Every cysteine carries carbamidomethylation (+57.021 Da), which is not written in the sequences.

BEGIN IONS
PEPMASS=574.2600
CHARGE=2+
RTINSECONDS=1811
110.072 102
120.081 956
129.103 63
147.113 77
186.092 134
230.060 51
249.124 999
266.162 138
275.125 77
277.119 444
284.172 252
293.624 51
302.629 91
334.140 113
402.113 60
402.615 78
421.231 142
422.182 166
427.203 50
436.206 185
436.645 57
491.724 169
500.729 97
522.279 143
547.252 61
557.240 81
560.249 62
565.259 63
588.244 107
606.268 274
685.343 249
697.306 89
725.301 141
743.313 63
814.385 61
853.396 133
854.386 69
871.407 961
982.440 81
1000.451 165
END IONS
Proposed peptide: FEGEYTHHK (90%)
Modifications: none; Chemical formula: C52H70N14O16; Monoisotopic mass: 1146.5094 Da; Bond coverage: 8 of 8; Protein: Methionine-R-sulfoxide reductase B3 (MSRB3, Q8IXL7); Position in protein: 71-79; Protein's organism: Homo sapiens
Identified fragments: y1 = 147.113, y2 = 284.172, y3 = 421.231, y4 = 522.279, y5 = 685.343, y6 = 814.385, y7 = 871.407, y7 2+ = 436.206, y8 = 1000.451, y8 2+ = 500.729, b2 = 277.119, b3 = 334.140, y1-H2O = 129.103, y2-H2O = 266.162, y7-H2O = 853.396, y7-NH3 = 854.386, y7-H2O 2+ = 427.203, y8-H2O = 982.440, y8-H2O 2+ = 491.724, a2 = 249.124, prec-H2O 2+ = 565.259, int. HH = 275.125, immonium H = 110.072, immonium F = 120.081

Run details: Source organism: Homo sapiens. Spectra were acquired by HCD fragmentation.